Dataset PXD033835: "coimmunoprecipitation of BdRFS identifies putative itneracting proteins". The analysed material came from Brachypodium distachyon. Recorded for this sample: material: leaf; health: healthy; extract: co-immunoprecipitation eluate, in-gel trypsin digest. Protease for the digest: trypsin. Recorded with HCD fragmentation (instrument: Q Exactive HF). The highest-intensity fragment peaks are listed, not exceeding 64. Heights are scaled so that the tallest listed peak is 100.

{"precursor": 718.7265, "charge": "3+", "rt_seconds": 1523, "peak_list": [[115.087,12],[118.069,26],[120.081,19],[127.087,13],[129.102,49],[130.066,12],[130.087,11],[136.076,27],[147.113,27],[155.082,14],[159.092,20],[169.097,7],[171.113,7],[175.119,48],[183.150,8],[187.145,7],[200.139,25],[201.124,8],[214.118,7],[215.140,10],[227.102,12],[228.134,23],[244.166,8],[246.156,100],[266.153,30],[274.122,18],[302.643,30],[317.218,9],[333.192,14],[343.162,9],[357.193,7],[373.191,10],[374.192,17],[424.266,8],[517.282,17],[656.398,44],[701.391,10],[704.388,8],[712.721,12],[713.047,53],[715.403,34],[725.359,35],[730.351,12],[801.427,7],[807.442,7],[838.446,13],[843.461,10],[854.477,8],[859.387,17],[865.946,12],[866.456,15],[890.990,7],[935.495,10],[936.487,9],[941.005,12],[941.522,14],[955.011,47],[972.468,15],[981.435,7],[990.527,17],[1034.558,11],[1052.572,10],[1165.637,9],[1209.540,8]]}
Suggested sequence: GPIREGDILTLLESEREAR
Certainty: 0.99
Not ruled out: none in contention
Precursor error: +6.3 ppm
Backbone bonds with an ion: 10 of 18
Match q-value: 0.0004
Species: Brachypodium distachyon
Precursor neutral mass: 2153.158 Da
Annotation: 175.119 y_1, 246.156 y_2, 266.153 y_4^2, 374.192 y_6^2, 715.403 y_12^2, 801.427 y_14^2, 865.946 y_15^2, 155.082 b_2, 424.266 b_4, 725.359 b_7, 838.446 b_8, 1052.572 b_10, 704.388 b_13^2, 955.011 b_17^2, 990.527 b_18^2, 357.193 y_3-H2O, 730.351 y_6-NH3, 859.387 y_7-NH3, 972.468 y_8-NH3, 935.495 y_16-NH3^2, 1034.558 b_10-H2O, 127.087 a_2, 712.721 precursor-H2O^3, 713.047 precursor-NH3^3, 187.145 int LT-CO, 215.140 int LT, 866.456 y_15^2 iso1